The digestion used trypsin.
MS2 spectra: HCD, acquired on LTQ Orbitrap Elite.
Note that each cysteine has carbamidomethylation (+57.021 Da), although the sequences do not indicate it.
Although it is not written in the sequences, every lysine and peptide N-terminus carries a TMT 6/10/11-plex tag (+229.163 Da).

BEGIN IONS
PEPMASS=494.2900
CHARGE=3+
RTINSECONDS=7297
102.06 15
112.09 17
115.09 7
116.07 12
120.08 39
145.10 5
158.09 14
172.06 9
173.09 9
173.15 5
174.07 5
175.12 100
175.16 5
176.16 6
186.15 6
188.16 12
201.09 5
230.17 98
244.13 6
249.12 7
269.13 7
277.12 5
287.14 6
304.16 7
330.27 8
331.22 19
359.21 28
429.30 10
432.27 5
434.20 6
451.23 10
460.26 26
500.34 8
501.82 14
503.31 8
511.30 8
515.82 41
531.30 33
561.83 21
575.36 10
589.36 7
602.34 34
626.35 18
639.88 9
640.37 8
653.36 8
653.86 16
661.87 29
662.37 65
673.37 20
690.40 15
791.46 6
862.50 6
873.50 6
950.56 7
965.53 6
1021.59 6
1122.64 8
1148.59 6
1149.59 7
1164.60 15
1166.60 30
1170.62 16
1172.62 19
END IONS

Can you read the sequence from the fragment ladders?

For precursor m/z 494.2900 and charge 3+: neutral mass 1479.848 Da.

y ions: C-terminus first, starting mass water plus a proton (19.018):
y1 175.12: +156.10 = R
y2 304.16: +129.04 = E
y3 451.23: +147.07 = F
y? 950.56: +499.33 = a gap, left open
y? 1021.59: +71.03 = A
y? 1122.64: +101.05 = T
Difference between MH+ and the last y ion: 358.22 = E with the terminal +229.16

b ladder from the N-terminus, baseline proton = 1.007:
b1 359.21: +358.20 = E with the terminal +229.16
b2 460.26: +101.05 = T
b3 531.30: +71.04 = A
b4 602.34: +71.04 = A
b5 673.37: +71.03 = A

From b 673.37, y 451.23 and the neutral mass: 357.26 = K(+229.16)

This spectrum was matched to ETAAAKFER, which has a computed mass of 1479.845 Da.

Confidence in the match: firm, 99%
Identified fragments: 175.12: y1, 230.17: cleaved tag, 515.82: b6++, 120.08: imm(F), 602.34: b4, 531.30: b3, 359.21: b1, 460.26: b2, 561.83: y8++, 673.37: b5, 331.22: a1, 112.09: imm(R-NH3), 102.06: imm(E), 158.09: y1-NH3, 451.23: y3, 429.30: AK internal, 173.09: TA internal, 503.31: a3, 511.30: y7++, 500.34: AAK internal, 1122.64: y8, 950.56: y6, 249.12: FE-CO internal, 589.36: b7++, 304.16: y2, 244.13: TAA internal, 791.46: y4-NH3, 434.20: y3-NH3, 862.50: y5-NH3, 287.14: y2-NH3, 1021.59: y7, 277.12: FE internal, 432.27: a2, 145.10: TA-CO internal